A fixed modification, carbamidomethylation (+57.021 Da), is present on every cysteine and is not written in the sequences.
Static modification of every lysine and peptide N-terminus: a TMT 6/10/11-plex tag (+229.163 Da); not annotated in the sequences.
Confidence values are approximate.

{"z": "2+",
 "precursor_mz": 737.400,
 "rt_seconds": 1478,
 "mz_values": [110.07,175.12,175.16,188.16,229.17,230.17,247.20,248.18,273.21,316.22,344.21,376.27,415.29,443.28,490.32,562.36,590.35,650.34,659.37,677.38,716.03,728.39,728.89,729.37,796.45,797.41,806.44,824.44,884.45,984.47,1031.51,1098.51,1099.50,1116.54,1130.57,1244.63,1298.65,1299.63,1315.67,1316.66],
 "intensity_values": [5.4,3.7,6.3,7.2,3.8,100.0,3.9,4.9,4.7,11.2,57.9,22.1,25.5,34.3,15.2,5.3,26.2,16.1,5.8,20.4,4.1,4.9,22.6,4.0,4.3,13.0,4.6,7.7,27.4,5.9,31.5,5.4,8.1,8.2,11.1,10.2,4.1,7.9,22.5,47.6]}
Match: NVFSFCNK
Posterior probability: 99%
Mods: only the fixed ones; Chemical formula: C61[13C]8H106N14[15N]2O17S; Calculated mass: 1472.7852 Da; Explained intensity: 75%; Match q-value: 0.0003; Species: Gallus gallus; Measured neutral mass: 1472.785 Da; Residues whose order the peaks leave open: none
Assignments: [(230.17, "cleaved tag"), (316.22, "a(1)"), (344.21, "b(1)"), (376.27, "y(1)"), (415.29, "a(2)"), (443.28, "b(2)"), (490.32, "y(2)"), (562.36, "a(3)"), (590.35, "b(3)"), (650.34, "y(3)"), (659.37, "b(4)-18"), (677.38, "b(4)"), (728.39, "precursor-18^2"), (728.89, "precursor-17^2"), (796.45, "a(5)"), (797.41, "y(4)"), (806.44, "b(5)-18"), (824.44, "b(5)"), (884.45, "y(5)"), (984.47, "b(6)"), (1031.51, "y(6)"), (1098.51, "b(7)"), (1130.57, "y(7)")]

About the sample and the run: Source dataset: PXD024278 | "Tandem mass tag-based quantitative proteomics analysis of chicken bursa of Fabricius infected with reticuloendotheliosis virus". The origin of the sample is Gallus gallus. Recorded for this sample: strain: specific-pathogen-free chicken; material: bursa of Fabricius; fraction: 5. For digestion, trypsin was used. The measurements used Q Exactive Plus as the mass spectrometer and HCD for fragmentation.